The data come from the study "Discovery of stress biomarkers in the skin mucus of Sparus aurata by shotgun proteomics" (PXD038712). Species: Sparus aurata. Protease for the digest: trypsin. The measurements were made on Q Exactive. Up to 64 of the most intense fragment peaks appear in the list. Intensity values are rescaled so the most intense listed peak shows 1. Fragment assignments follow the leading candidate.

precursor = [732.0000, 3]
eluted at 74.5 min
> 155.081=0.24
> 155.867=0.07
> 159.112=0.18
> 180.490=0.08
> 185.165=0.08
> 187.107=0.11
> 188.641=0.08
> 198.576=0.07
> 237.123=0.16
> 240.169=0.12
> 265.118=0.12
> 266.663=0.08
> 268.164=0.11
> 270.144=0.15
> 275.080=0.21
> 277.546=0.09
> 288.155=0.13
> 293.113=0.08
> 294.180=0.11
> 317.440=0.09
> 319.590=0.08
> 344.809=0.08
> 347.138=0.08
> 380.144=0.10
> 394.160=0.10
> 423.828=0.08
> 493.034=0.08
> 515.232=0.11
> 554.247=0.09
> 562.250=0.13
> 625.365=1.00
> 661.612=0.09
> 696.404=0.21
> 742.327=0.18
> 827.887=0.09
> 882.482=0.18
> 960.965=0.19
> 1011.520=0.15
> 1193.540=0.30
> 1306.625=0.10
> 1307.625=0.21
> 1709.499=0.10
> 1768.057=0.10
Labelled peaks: [(554.247, "y4"), (742.327, "y6 +ST"), (1193.540, "y11"), (1306.625, "y12 +L"), (275.080, "b2 +NC[Carbamidomethyl]")]
Ranking:
#1 NC[Carbamidomethyl]PGIC[Carbamidomethyl]SVLGGSHISTYDEK [high]
Explained intensity: 14%; Bond coverage: 5 of 19